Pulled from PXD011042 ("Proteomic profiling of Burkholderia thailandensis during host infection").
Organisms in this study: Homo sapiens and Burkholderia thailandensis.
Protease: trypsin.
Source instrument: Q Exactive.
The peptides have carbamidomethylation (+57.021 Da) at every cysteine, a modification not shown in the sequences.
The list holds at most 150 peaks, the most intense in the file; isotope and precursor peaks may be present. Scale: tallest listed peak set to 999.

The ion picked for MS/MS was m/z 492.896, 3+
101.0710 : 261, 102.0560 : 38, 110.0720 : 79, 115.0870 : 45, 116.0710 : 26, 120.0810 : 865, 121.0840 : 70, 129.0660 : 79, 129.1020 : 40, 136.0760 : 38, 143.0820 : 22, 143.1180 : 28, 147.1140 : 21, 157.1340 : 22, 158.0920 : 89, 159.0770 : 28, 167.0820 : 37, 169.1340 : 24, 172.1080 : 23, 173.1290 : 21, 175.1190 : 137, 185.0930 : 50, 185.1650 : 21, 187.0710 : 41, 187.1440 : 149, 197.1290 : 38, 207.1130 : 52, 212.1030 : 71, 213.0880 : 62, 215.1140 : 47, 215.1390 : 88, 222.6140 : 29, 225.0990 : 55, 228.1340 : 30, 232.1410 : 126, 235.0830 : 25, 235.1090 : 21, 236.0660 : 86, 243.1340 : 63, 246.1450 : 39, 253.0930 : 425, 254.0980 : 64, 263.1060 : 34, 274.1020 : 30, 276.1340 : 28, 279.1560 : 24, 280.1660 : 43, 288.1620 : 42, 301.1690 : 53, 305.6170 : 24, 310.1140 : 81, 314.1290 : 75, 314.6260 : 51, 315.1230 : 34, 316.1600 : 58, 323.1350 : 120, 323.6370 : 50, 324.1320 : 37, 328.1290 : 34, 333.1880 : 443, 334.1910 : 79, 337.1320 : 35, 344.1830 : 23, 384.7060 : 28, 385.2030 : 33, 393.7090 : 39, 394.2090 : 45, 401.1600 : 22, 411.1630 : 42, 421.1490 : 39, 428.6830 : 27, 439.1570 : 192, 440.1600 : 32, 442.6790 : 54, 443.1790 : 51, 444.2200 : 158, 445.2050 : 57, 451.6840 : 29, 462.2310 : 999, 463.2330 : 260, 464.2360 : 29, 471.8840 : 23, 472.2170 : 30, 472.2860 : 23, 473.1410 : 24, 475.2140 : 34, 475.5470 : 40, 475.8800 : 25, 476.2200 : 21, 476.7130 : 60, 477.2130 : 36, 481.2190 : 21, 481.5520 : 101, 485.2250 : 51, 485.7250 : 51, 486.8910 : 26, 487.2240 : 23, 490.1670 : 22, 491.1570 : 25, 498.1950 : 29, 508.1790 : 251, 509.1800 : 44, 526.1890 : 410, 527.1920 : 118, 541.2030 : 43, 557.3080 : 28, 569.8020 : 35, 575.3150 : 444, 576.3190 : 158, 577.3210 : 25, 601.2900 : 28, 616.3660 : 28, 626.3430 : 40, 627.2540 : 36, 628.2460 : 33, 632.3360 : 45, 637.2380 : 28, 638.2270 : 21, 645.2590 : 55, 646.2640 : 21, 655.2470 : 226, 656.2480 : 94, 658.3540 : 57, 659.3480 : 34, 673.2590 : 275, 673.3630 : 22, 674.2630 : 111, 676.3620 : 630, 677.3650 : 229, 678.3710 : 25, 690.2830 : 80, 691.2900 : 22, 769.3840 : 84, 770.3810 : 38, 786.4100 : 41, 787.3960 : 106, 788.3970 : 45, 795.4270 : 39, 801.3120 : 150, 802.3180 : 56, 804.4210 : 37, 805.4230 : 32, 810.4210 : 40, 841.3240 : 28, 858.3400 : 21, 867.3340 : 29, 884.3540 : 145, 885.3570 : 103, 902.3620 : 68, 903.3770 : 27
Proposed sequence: DHGESFQTLETGR, probability 99%
PTMs: none
Chemical formula: C61H93N19O24
Theoretical neutral mass: 1475.6641 Da
Intensity explained: 78%
Backbone bonds with an ion: 11 of 12
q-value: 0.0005
Species: Burkholderia thailandensis
Observed mass: 1475.666 Da
Order not shown by the fragments: D1-H2
Peak annotations:
  101.0710 immonium Q
  102.0560 immonium E
  110.0720 immonium H
  120.0810 immonium F
  121.0840 immonium F M+1
  158.0920 y1-NH3
  159.0770 int(TG)
  175.1190 y1
  187.0710 int(GE)
  187.1440 int(TL-CO)
  197.1290 int(TL-H2O)
  207.1130 int(SF-CO)
  215.1140 y2-NH3
  215.1390 int(TL)
  222.6140 y4-H2O++
  225.0990 a2
  232.1410 y2
  235.0830 b2-H2O
  235.1090 int(SF)
  243.1340 int(LE)
  253.0930 b2
  254.0980 b2 M+1
  274.1020 int(GES)
  276.1340 int(FQ)
  279.1560 y5-H2O++
  288.1620 y5++
  310.1140 b3
  316.1600 y3-NH3
  324.1320 int(HGE)
  328.1290 b6-H2O++
  333.1880 y3
  334.1910 y3 M+1
  337.1320 b6++
  344.1830 int(TLE)
  393.7090 y7-H2O++
  401.1600 b7++
  411.1630 a4
  421.1490 b4-H2O
  439.1570 b4
  440.1600 b4 M+1
  442.6790 b8-H2O++
  443.1790 b8-H2O++ M+1
  444.2200 y4-H2O
  445.2050 y4-NH3
  451.6840 b8++
  462.2310 y4
  463.2330 y4 M+1
  464.2360 y4 M+2
  486.8910 precursor-H2O+++
  487.2240 precursor-H2O+++ M+1
  498.1950 a5
  508.1790 b5-H2O
  509.1800 b5-H2O M+1
  526.1890 b5
  527.1920 b5 M+1
  557.3080 y5-H2O
  575.3150 y5
  576.3190 y5 M+1
  577.3210 y5 M+2
  645.2590 a6
  646.2640 a6 M+1
  655.2470 b6-H2O
  656.2480 b6-H2O M+1
  658.3540 y6-H2O
  673.2590 b6
  674.2630 b6 M+1
  676.3620 y6
  677.3650 y6 M+1
  678.3710 y6 M+2
  786.4100 y7-H2O
  787.3960 y7-NH3
  788.3970 y7-NH3 M+1
  801.3120 b7
  802.3180 b7 M+1
  804.4210 y7
  805.4230 y7 M+1
  884.3540 b8-H2O
  885.3570 b8-H2O M+1
  902.3620 b8